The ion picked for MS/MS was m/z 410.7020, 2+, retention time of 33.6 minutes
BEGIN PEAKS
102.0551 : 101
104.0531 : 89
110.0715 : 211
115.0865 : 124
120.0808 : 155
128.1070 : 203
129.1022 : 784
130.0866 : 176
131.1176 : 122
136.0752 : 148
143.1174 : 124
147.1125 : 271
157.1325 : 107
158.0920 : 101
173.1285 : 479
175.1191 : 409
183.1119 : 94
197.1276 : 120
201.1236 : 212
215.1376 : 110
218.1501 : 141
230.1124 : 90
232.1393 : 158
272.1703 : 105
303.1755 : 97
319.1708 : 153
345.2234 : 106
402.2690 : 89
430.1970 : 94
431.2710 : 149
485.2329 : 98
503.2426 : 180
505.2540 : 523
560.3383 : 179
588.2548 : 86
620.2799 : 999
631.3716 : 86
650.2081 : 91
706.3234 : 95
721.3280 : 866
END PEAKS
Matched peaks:
175.1191: y1
232.1393: y2
345.2234: y3
505.2540: y4
620.2799: y5
721.3280: y6
201.1236: b2
158.0920: y1-NH3
183.1119: b2-H2O
173.1285: a2
Rank 1: VTDC(cam)LGR, confident, 99%
Modified residues: carbamidomethylation on C4
Calculated mass: 819.3909 Da
Explained intensity: 46%
Backbone bonds with an ion: 6 of 6
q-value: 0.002
Observed mass: 819.389 Da
Residues the ladder does not order: none

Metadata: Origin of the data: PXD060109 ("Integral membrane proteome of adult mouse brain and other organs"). The biological material was derived from Mus musculus. Conditions of this sample: genotype: wild type; material: spleen; extract: integral membrane fraction (carbonate-extracted); time: adult. The digestion used trypsin.